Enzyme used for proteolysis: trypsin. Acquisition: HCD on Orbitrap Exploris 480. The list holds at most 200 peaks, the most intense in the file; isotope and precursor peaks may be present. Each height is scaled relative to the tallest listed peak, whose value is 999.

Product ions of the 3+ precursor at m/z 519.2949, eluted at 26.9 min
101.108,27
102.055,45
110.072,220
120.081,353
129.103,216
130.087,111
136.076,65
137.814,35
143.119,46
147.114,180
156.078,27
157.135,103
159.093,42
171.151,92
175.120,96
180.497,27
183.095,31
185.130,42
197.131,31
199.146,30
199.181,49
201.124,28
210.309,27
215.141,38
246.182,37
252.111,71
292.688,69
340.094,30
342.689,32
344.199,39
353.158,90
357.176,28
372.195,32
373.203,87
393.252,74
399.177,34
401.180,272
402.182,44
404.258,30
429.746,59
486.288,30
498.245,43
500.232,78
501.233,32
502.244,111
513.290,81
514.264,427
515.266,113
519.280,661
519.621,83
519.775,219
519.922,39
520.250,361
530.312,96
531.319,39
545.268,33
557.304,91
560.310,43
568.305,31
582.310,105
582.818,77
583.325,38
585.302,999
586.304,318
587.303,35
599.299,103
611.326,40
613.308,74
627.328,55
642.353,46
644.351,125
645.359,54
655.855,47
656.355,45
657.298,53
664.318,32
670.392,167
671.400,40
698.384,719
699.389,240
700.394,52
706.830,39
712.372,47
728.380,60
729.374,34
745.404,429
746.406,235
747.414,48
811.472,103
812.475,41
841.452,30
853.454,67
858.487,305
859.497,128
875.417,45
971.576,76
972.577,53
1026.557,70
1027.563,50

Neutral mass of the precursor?
It is 1554.863 Da, since (m/z − 1.00728) × 3 gives that value.

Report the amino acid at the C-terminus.
Lysine, i.e. K.

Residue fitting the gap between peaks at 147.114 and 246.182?
Subtraction gives 99.068, which matches the residue mass of valine (V) (99.068).

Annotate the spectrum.
Imm-K	101.108
Imm-E	102.055
Imm-H	110.072
Imm-F	120.081
y1-H2O	129.103
y1-NH3	130.087
y1	147.114
int(IA-CO)	157.135
int(IA)	185.130
y3 2+	197.131
int(LT)	215.141
y2	246.182
int(NH)	252.111
int(TNH)	353.158
y6 2+	373.203
y3	393.252
int(NHF)	399.177
b3	401.180
b3 isotope	402.182
y7 2+	429.746
y8 2+	486.288
int(NHFV)	498.245
precursor-H2O 3+	513.290
b4	514.264
b4 isotope	515.266
y4	530.312
y4 isotope	531.319
a5	557.304
b10 2+	582.310
b5	585.302
b5 isotope	586.304
b5 2nd isotope	587.303
y5-NH3	627.328
y5	644.351
y5 isotope	645.359
b11 2+	655.855
b11 2+ isotope	656.355
a6	670.392
a6 isotope	671.400
b6	698.384
b6 isotope	699.389
b6 2nd isotope	700.394
y6-NH3	728.380
y6	745.404
y6 isotope	746.406
y6 2nd isotope	747.414
b7	811.472
b7 isotope	812.475
y7-NH3	841.452
y7	858.487
y7 isotope	859.497
y8	971.576
y8 isotope	972.577
b9	1026.557
b9 isotope	1027.563

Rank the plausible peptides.
REDIALLTNHFVK (very strong)

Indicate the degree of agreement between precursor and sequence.
Theoretical m/z = 519.2912, thus error = +7.1 ppm.

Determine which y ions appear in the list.
y1, y2, y3, y4, y5, y6, y7 and y8.

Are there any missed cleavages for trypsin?
The missed-cleavage count is 1, with no cut after R1.